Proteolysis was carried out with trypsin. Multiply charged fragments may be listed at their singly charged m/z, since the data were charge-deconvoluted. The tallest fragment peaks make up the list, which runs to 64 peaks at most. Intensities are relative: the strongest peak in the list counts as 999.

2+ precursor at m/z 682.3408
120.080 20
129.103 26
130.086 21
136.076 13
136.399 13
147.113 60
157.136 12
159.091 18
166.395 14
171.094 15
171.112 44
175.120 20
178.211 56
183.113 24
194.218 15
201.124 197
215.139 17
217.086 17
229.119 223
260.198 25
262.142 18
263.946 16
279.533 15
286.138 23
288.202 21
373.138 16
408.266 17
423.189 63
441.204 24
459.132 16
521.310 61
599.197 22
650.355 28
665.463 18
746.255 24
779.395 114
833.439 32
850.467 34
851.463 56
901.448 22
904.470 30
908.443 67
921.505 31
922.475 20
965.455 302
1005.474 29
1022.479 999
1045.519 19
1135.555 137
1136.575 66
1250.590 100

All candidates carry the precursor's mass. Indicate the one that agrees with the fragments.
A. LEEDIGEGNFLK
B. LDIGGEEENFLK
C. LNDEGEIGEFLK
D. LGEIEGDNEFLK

Answer: B (LDIGGEEENFLK). Matched fragment ions of the b and y series: 4 for A, 11 for B, 3 for C and 5 for D.

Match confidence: 99%
Assigned peaks: y1 147.113, y2 260.198, y4 521.310, y5 650.355, y6 779.395, y7 908.443, y8 965.455, y9 1022.479, y10 1135.555, y11 1250.590, b2 229.119, y1-H2O 129.103, y1-NH3 130.086, a2 201.124, IG internal 171.112, DIG internal 286.138, EEN internal 373.138, Imm-F 120.080